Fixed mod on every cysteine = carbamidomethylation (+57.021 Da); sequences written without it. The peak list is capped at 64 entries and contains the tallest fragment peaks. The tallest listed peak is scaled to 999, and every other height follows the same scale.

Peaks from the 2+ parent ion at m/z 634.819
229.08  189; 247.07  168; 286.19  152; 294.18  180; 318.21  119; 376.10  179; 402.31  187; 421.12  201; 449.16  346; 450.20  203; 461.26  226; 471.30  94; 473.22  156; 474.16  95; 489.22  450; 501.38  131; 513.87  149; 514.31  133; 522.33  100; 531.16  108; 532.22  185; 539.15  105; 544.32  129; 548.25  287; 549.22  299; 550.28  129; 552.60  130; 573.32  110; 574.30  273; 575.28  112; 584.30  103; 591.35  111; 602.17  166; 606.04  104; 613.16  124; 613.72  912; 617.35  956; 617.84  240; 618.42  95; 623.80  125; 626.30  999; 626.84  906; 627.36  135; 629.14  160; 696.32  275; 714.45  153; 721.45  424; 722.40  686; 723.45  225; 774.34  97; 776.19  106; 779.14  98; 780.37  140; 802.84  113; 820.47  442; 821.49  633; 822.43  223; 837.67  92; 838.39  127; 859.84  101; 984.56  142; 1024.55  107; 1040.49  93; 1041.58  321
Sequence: NNGYVFTANLR (0.99)
Modified residues: none | Formula: C56H85N17O17 | Calculated mass: 1267.6309 Da | Share of listed intensity explained: 26% | Bond coverage: 7 of 10 | Order taken from the database: N9-R11
Ions assigned:
229.08  189 <b2>; 247.07  168 <unknown>; 286.19  152 <b3>; 294.18  180 <unknown>; 318.21  119 <unknown>; 376.10  179 <unknown>; 402.31  187 <y3>; 421.12  201 <a4>; 449.16  346 <b4>; 450.20  203 <unknown>; 461.26  226 <unknown>; 471.30  94 <unknown>; 473.22  156 <y4>; 474.16  95 <unknown>; 489.22  450 <unknown>; 501.38  131 <unknown>; 513.87  149 <unknown>; 514.31  133 <unknown>; 522.33  100 <unknown>; 531.16  108 <unknown>; 532.22  185 <unknown>; 539.15  105 <unknown>; 544.32  129 <unknown>; 548.25  287 <b5>; 549.22  299 <unknown>; 550.28  129 <unknown>; 552.60  130 <unknown>; 573.32  110 <unknown>; 574.30  273 <y5>; 575.28  112 <y5 isotope>; 584.30  103 <unknown>; 591.35  111 <unknown>; 602.17  166 <unknown>; 606.04  104 <unknown>; 613.16  124 <unknown>; 613.72  912 <unknown>; 617.35  956 <unknown>; 617.84  240 <unknown>; 618.42  95 <unknown>; 623.80  125 <unknown>; 626.30  999 <p-H2O²⁺>; 626.84  906 <unknown>; 627.36  135 <unknown>; 629.14  160 <unknown>; 696.32  275 <unknown>; 714.45  153 <unknown>; 721.45  424 <y6>; 722.40  686 <unknown>; 723.45  225 <unknown>; 774.34  97 <unknown>; 776.19  106 <unknown>; 779.14  98 <unknown>; 780.37  140 <unknown>; 802.84  113 <unknown>; 820.47  442 <y7>; 821.49  633 <unknown>; 822.43  223 <unknown>; 837.67  92 <unknown>; 838.39  127 <unknown>; 859.84  101 <unknown>; 984.56  142 <unknown>; 1024.55  107 <unknown>; 1040.49  93 <y9>; 1041.58  321 <unknown>

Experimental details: Organism of origin: Prymnesium parvum. The sample: strain: 12B1; material: lyophilized cell pellet; extract: tryptic peptides (urea/SDS lysate). The proteins underwent trypsin digestion. Instrument = Orbitrap Fusion; fragmentation = CID. The fragment scans are low resolution (about ±0.5 m/z).